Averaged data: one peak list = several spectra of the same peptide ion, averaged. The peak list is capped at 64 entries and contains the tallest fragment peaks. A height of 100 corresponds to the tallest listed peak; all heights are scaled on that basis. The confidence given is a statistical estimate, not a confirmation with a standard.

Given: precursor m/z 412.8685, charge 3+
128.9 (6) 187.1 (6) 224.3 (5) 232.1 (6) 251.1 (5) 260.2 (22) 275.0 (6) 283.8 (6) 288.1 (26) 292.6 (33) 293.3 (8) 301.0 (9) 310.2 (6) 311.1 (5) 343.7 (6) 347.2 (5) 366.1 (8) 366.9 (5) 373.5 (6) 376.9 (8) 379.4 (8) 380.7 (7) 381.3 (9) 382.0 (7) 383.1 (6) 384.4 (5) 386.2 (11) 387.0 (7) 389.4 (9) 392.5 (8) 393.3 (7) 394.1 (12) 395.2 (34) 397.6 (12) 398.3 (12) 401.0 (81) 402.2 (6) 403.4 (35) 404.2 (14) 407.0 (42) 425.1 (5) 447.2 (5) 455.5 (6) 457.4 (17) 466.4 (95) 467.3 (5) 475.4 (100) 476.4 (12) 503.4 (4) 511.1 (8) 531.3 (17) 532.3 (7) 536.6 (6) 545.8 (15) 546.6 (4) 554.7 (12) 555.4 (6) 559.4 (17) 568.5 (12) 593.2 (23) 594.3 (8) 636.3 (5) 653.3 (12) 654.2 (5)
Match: TWHLDHHYK
Assignment confidence: 0.99
Close rivals: none found
Order not fixed by the main ion series: L4-D5
Fragment ions:
128.9 (6) [n/a] 187.1 (6) [n/a] 224.3 (5) [n/a] 232.1 (6) [n/a] 251.1 (5) [n/a] 260.2 (22) [a2+] 275.0 (6) [n/a] 283.8 (6) [n/a] 288.1 (26) [b2+] 292.6 (33) [y4++] 293.3 (8) [n/a] 301.0 (9) [n/a] 310.2 (6) [y2+] 311.1 (5) [n/a] 343.7 (6) [n/a] 347.2 (5) [n/a] 366.1 (8) [n/a] 366.9 (5) [n/a] 373.5 (6) [n/a] 376.9 (8) [n/a] 379.4 (8) [n/a] 380.7 (7) [n/a] 381.3 (9) [n/a] 382.0 (7) [n/a] 383.1 (6) [n/a] 384.4 (5) [n/a] 386.2 (11) [n/a] 387.0 (7) [n/a] 389.4 (9) [n/a] 392.5 (8) [n/a] 393.3 (7) [n/a] 394.1 (12) [n/a] 395.2 (34) [n/a] 397.6 (12) [n/a] 398.3 (12) [n/a] 401.0 (81) [n/a] 402.2 (6) [n/a] 403.4 (35) [n/a] 404.2 (14) [n/a] 407.0 (42) [n/a] 425.1 (5) [b3+] 447.2 (5) [y3+] 455.5 (6) [n/a] 457.4 (17) [n/a] 466.4 (95) [y7-H2O++] 467.3 (5) [n/a] 475.4 (100) [y7++] 476.4 (12) [n/a] 503.4 (4) [n/a] 511.1 (8) [n/a] 531.3 (17) [n/a] 532.3 (7) [n/a] 536.6 (6) [n/a] 545.8 (15) [b8++] 546.6 (4) [n/a] 554.7 (12) [n/a] 555.4 (6) [n/a] 559.4 (17) [y8-H2O++] 568.5 (12) [y8++] 593.2 (23) [n/a] 594.3 (8) [n/a] 636.3 (5) [n/a] 653.3 (12) [b5+] 654.2 (5) [b5+ iso1]

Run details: The sample derives from Schizosaccharomyces pombe. The fragments were produced by CID. The fragment scans are low resolution (about ±0.5 m/z).